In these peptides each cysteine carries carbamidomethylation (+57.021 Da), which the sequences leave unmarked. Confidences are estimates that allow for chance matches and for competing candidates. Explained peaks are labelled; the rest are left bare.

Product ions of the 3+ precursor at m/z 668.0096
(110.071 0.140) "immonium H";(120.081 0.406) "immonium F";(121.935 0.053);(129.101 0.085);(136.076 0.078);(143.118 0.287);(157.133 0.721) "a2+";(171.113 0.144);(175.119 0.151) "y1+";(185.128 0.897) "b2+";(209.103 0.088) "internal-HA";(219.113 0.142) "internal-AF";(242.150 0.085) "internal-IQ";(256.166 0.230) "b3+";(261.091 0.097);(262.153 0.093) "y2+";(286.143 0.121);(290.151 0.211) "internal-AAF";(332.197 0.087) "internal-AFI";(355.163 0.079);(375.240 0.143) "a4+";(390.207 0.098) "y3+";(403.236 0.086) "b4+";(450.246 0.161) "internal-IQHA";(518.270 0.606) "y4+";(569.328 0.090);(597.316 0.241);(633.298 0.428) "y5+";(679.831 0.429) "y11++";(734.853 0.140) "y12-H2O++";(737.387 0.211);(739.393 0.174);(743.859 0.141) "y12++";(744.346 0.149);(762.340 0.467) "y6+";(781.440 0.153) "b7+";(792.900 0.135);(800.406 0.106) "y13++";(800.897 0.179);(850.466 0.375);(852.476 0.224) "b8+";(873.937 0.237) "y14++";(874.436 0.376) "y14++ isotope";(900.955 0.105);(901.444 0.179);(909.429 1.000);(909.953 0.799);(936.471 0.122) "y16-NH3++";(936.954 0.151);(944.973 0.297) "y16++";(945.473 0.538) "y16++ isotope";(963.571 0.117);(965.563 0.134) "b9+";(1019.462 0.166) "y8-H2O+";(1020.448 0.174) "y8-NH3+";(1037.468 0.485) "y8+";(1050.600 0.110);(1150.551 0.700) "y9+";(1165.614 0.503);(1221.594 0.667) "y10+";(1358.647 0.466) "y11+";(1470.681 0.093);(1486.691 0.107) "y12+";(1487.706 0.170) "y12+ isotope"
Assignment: IAAFIQHALQFEDQQSR, near certain, 99%
Precursor mass error: +0.1 ppm
Intensity explained: 67%
Backbone bonds with an ion: 15 of 16
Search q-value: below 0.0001
Taxon: Toxoplasma gondii
Neutral mass: 2001.007 Da

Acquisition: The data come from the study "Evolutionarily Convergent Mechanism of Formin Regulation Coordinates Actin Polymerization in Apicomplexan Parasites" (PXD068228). The sample comes from Toxoplasma gondii ME49. Recorded for this sample: strain: ME49; extract: in-gel tryptic digest. Digestion: trypsin. Recorded on Orbitrap Eclipse.